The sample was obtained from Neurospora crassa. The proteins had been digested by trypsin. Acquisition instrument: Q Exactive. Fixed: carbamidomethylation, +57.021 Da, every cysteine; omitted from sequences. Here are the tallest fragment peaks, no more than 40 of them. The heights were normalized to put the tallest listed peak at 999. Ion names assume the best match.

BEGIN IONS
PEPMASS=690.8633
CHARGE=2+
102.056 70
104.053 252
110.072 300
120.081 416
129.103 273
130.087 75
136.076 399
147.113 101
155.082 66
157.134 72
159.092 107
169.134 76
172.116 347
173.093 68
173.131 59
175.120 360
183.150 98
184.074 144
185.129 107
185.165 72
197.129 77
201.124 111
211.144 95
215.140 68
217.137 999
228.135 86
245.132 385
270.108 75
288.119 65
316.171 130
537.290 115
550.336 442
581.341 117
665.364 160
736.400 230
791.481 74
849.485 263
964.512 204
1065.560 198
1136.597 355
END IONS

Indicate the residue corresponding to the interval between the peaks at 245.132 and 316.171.
A gap of 71.039 fits alanine (A), residue mass 71.037.

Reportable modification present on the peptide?
None to report.

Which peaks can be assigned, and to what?
175.120  y1
550.336  y4
665.364  y5
736.400  y6
849.485  y7
964.512  y8
1065.560  y9
1136.597  y10
245.132  b2
316.171  b3
217.137  a2
155.082  int. AT-H2O
157.134  int. LA-CO
173.093  int. AT
185.129  int. LA
270.108  int. ATD-H2O
288.119  int. ATD
104.053  M immonium
136.076  Y immonium

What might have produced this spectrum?
MLATDLADYLVR
Estimated probability: 99%
Other candidates: none close

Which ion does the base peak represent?
Assignment for m/z 217.137: a2, i.e. the first 2 residues (ML), charge 1+, minus CO.

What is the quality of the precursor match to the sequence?
m/z calculated: 690.8632. Resulting error: +0.1 ppm.

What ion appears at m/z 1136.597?
The ion y10 gives the peak at m/z 1136.597; it corresponds to the last 10 residues (ATDLADYLVR), charge 1+.

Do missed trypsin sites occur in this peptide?
There are none.